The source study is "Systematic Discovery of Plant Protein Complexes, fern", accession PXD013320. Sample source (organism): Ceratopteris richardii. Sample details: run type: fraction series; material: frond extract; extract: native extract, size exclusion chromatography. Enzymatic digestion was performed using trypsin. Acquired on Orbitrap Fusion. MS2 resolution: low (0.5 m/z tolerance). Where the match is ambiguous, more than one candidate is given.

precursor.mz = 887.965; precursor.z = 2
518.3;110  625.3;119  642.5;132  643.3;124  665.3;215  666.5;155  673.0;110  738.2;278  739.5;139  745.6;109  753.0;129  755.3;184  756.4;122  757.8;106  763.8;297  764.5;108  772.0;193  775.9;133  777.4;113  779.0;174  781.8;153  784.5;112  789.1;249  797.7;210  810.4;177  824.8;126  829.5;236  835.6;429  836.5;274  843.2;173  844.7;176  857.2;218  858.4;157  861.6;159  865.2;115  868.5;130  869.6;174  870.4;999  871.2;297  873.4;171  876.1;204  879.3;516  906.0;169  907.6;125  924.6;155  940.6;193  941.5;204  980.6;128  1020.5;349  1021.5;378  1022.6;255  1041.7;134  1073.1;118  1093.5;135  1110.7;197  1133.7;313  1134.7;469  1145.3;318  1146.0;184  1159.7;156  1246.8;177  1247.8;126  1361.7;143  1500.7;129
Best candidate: ADVENLLNAGIFEIEK - almost certain
PTMs: none | Calculated monoisotopic mass: 1773.9149 Da | Explained intensity: 30% | Cleavages seen: 8 of 15 | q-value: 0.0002 | From protein: Peptidase S49 domain-containing protein (KP509_37G010400, A0A8T2Q687) | Protein positions: 329-344 | Organism: Ceratopteris richardii
Assignments: y_4 518.3, y_5 665.3, y_7 835.6, y_9 1020.5, y_10 1133.7, y_11 1246.8, y_13²⁺ 745.6, b_6 642.5, b_7 755.3, b_8 869.6, b_9 940.6, b_11 1110.7, b_6-NH3 625.3, b_10-NH3 980.6, b_11-NH3 1093.5, parent-H2O²⁺ 879.3, y_7+i 836.5, y_11+i 1247.8